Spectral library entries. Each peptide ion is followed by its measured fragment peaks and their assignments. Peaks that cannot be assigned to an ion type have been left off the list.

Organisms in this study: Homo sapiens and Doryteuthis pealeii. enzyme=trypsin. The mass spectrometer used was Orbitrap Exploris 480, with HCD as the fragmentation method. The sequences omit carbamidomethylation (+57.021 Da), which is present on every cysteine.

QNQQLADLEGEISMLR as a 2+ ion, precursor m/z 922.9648
175.118 148 y1
225.097 128 b2-H2O
226.081 182 b2-NH3
243.108 191 b2
257.124 76 int. QQ
288.202 50 y2
353.155 84 b3-H2O
354.139 308 b3-NH3
371.166 254 b3
419.242 46 y3
481.214 107 b4-H2O
482.197 297 b4-NH3
484.249 27 int. NQQL
499.224 76 b4
506.274 157 y4
594.297 56 b5-H2O
595.281 180 b5-NH3
612.308 27 b5
619.357 137 y5
665.334 26 b6-H2O
666.318 40 b6-NH3
748.400 36 y6
780.360 58 b7-H2O
781.351 31 b7-NH3
792.903 47 y14-H2O 2+
805.421 406 y7
913.953 334 prec-H2O 2+
916.452 36 y8-H2O
934.462 332 y8
1047.546 459 y9
1144.563 27 y10-H2O
1162.573 609 y10
1215.599 44 y11-H2O
1233.610 999 y11
1346.694 578 y12
1456.740 45 y13-H2O
1457.729 118 y13-NH3
1474.752 243 y13
1585.785 67 y14-NH3
1602.809 107 y14
Confidence in the match: 99%

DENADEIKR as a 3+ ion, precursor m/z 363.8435
158.092 423 y1-NH3
159.076 82 int. AD-CO
175.119 682 y1
186.087 178 int. NA
187.071 106 int. AD
208.652 192 y3 2+
217.081 999 a2
227.066 75 b2-H2O
245.076 287 b2
264.168 453 y4-H2O 2+
273.173 102 y4 2+
286.187 80 y2-NH3
303.213 393 y2
316.113 60 int. ADE
321.681 79 y5-H2O 2+
330.687 385 y5 2+
366.205 382 y6 2+
414.713 173 y7-NH3 2+
416.297 366 y3
423.226 104 y7 2+
478.743 61 y8-H2O 2+
527.329 126 y4-H2O
545.340 472 y4
642.356 101 y5-H2O
643.343 53 y5-NH3
660.366 728 y5
731.403 241 y6
Confidence in the match: 99%

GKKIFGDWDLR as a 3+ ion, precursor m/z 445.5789
158.092 58 y1-NH3
159.091 424 Imm-W
169.097 51 b2-NH3
175.118 300 y1
186.123 99 b2
201.123 49 int. DL-CO
205.149 26 b4-H2O 2+
229.119 36 int. DL
270.194 22 y2-H2O
271.176 63 y2-NH3
274.119 53 int. DW-CO
286.644 147 y4-NH3 2+
288.202 999 y2
296.208 29 b3-H2O
302.113 41 int. DW
314.218 70 b3
320.125 24 int. FGD
373.713 40 b7 2+
386.202 25 y3-NH3
399.308 26 a4
403.229 452 y3
409.291 44 b4-H2O
427.300 85 b4
566.301 21 y9-H2O 2+
589.309 286 y4
631.391 29 b6
704.332 111 y5
743.341 29 y6-H2O
746.418 52 b7
761.355 208 y6
908.427 112 y7
Confidence in the match: 99%

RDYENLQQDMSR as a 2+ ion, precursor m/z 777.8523
157.108 64 y1-H2O
158.092 78 y1-NH3
175.119 301 y1
219.079 25 int. MS
244.092 51 int. EN
245.124 95 y2-NH3
255.108 54 b2-NH3
262.150 44 y2
272.135 171 b2
376.164 33 y3-NH3
393.190 536 y3
435.199 30 b3
491.190 26 y4-NH3
508.217 29 y4
536.245 28 a4
564.241 106 b4
619.246 33 y5-NH3
636.275 49 y5
678.282 83 b5
763.372 54 a6
764.330 63 y6
768.844 183 prec-H2O 2+
769.338 999 prec-NH3 2+
791.367 90 b6
877.417 57 y7
891.431 32 a7
902.398 35 b7-NH3
919.423 127 b7
974.438 23 y8-NH3
991.460 141 y8
1019.492 36 a8
1047.484 52 b8
1120.505 44 y9
1145.480 109 b9-NH3
1162.510 527 b9
1276.514 25 b10-NH3
1283.565 157 y10
1293.553 56 b10
1363.557 31 b11-NH3
1380.584 79 b11
1398.591 184 y11
Confidence in the match: 99%